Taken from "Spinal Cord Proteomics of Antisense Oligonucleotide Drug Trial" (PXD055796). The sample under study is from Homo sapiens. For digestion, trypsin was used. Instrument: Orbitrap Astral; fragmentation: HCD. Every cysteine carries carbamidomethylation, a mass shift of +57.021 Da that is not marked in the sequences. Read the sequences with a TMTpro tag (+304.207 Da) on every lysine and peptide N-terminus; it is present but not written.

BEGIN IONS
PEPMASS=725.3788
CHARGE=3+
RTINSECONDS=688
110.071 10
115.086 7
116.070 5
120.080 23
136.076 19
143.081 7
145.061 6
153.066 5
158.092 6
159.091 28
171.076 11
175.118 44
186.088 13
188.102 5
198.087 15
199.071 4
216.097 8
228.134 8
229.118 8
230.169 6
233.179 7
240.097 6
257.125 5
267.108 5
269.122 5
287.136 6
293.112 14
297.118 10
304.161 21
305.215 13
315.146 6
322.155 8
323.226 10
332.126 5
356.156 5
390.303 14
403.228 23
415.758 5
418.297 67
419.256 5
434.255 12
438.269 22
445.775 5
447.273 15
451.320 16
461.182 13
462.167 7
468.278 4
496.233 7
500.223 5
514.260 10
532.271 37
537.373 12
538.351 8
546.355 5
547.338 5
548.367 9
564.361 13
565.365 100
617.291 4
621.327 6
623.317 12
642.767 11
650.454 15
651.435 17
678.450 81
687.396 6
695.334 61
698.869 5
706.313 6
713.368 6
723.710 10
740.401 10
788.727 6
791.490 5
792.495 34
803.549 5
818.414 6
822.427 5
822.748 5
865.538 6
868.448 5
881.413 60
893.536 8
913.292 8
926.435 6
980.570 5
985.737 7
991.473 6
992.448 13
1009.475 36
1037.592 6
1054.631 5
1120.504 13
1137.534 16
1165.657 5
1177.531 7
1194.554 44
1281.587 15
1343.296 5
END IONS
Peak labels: 175.118: y1 +R, 304.161: y2 +E, 403.228: y3 +V, 532.271: y4 +E, 695.334: y5 +Y, 881.413: y6 +W, 1009.475: y7 +Q, 1137.534: y8 +Q, 1194.554: y9 +G, 1281.587: y10 +S, 418.297: b1 +L, 565.365: b2 +F, 678.450: b3 +L, 792.495: b4 +N, 893.536: b5 +T, 980.570: b6 +S, 1037.592: b7 +G, 1165.657: b8 +Q, 158.092: y1-17, 287.136: y2-17, 514.260: y4-18, 992.448: y7-17, 496.233: y7-18^2, 1120.504: y8-17, 1177.531: y9-17, 390.303: a1, 537.373: a2, 650.454: a3, 145.061: internal-SG, 186.088: internal-GQ, 188.102: internal-NT-28, 198.087: internal-NT-18, 216.097: internal-NT, 228.134: internal-LN, 229.118: internal-EV, 257.125: internal-QQ, 293.112: internal-YE, 315.146: internal-QW, 500.223: internal-GQQW, 120.080: immonium F, 136.076: immonium Y, 159.091: immonium W, 305.215: whole tag
First choice: LFLNTSGQQWYEVER
P(correct): 0.99
Competing matches: none
PTMs: only the fixed ones
Theoretical neutral mass: 2173.1129 Da
Precursor mass error: +0.8 ppm
Bond coverage: 14 of 14
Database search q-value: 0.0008
Protein: Copine-3 (CPNE3, O75131)
Termini: one end was not made by the enzyme
Order not shown by the fragments: none